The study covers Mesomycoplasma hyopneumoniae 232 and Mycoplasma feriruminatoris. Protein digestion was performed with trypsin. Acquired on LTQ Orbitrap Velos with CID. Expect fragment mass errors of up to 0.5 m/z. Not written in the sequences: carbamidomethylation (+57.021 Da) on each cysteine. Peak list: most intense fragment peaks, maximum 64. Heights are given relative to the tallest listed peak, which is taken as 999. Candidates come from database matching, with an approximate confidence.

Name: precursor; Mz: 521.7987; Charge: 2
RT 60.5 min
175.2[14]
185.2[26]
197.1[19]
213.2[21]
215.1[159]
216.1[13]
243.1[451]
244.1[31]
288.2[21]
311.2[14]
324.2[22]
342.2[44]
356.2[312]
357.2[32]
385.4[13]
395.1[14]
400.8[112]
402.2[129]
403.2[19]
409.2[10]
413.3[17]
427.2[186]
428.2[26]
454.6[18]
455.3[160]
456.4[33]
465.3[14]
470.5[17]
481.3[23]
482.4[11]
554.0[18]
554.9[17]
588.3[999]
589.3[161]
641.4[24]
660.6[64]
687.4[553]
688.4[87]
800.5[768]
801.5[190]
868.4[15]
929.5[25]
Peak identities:
- y1, 175.2
- y2, 288.2
- y3, 402.2
- y5, 588.3
- y6, 687.4
- y7, 800.5
- y7^2+, 400.8
- y8, 929.5
- b2, 243.1
- b3, 356.2
- b4, 455.3
- b6, 641.4
- a2, 215.1
- a4, 427.2
- b3 isotope, 357.2
- y3 isotope, 403.2
- b4 isotope, 456.4
- y5 isotope, 589.3
- y6 isotope, 688.4
- y7 isotope, 801.5
Peptide: LELVADNIR (99%)
Modifications: none
Chemical formula: C45H79N13O15
Share of listed intensity explained: 90%
Backbone bonds with an ion: 7 of 8
Protein: L-lactate dehydrogenase (ldh, P0C0J2)
Residues: 90-98
Taxon: Mesomycoplasma hyopneumoniae
Observed mass: 1041.583 Da
Residues whose order the peaks leave open: A5-D6